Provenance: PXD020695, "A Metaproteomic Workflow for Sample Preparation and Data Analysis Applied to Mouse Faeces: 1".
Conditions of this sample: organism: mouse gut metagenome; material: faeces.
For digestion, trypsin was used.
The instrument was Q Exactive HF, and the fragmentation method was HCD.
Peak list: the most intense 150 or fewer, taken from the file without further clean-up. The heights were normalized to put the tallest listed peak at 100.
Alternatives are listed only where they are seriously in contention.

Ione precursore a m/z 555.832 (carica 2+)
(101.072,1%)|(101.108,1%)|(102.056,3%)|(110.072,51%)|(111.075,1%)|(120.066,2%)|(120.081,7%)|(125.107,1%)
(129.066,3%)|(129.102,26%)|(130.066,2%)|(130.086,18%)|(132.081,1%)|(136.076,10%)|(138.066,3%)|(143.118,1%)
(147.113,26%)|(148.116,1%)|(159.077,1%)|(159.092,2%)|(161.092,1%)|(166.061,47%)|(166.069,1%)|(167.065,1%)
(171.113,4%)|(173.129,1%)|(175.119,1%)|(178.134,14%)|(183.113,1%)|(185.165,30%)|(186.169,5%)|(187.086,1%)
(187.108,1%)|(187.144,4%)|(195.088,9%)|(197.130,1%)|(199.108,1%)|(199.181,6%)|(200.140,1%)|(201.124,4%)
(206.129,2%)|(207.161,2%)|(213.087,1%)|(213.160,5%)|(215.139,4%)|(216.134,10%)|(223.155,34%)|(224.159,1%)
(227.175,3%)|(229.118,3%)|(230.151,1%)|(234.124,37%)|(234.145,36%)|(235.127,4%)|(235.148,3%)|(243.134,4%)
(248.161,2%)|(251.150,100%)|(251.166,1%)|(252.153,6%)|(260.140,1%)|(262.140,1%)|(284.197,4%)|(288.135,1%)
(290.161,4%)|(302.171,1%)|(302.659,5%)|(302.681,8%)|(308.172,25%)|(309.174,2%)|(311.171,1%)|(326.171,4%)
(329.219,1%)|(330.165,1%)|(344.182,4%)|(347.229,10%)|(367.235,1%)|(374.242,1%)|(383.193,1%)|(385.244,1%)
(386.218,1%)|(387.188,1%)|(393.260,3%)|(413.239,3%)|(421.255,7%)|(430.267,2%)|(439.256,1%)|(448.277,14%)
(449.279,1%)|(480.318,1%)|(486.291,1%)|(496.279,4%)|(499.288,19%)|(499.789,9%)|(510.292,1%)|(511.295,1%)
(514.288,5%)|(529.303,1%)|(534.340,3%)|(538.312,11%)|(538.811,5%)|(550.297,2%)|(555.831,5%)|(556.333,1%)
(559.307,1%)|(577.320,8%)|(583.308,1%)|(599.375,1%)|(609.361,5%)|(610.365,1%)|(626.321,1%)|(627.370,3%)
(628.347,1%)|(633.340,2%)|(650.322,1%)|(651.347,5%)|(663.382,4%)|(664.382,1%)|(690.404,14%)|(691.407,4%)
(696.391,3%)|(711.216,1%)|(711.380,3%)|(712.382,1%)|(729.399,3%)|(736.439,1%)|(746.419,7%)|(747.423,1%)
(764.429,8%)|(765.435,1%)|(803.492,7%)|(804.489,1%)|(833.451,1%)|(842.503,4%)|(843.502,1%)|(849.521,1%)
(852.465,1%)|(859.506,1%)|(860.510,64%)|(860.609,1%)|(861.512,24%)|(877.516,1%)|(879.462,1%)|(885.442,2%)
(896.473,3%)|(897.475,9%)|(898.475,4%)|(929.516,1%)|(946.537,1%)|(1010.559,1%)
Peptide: LHGILETLSK, probability 0.99
Modified residues: none | Molecular formula: C50H87N13O15 | Calculated monoisotopic mass: 1109.6445 Da | Explained intensity: 67% | Bond coverage: 9 of 9 | Residues the ladder does not order: none
Identified fragments:
147.113: y1
234.145: y2
347.229: y3
448.277: y4
577.320: y5
690.404: y6
803.492: y7
860.510: y8
499.288: y9²⁺
251.150: b2
308.172: b3
421.255: b4
534.340: b5
663.382: b6
764.429: b7
877.516: b8
129.102: y1-H2O
130.086: y1-NH3
216.134: y2-H2O
329.219: y3-H2O
430.267: y4-H2O
559.307: y5-H2O
842.503: y8-H2O
290.161: b3-H2O
746.419: b7-H2O
859.506: b8-H2O
946.537: b9-H2O
223.155: a2
393.260: a4
736.439: a7
849.521: a8
555.831: parent²⁺
143.118: int GI-CO
171.113: int GI
173.129: int LS-CO
183.113: int LS-H2O
187.144: int TL-CO
195.088: int HG
197.130: int TL-H2O
199.181: int IL-CO
201.124: int LS
215.139: int TL
227.175: int IL
243.134: int LE
284.197: int GIL
302.171: int TLS
326.171: int LET-H2O
344.182: int LET
413.239: int GILE
101.108: imm(K)
102.056: imm(E)
110.072: imm(H)
111.075: imm(H)+i
148.116: y1+i
224.159: a2+i
235.148: y2+i
252.153: b2+i
309.174: b3+i
449.279: y4+i
499.789: y9²⁺+i
556.333: parent²⁺+i
664.382: b6+i
691.407: y6+i
747.423: b7-H2O+i
765.435: b7+i
804.489: y7+i
843.502: y8-H2O+i
861.512: y8+i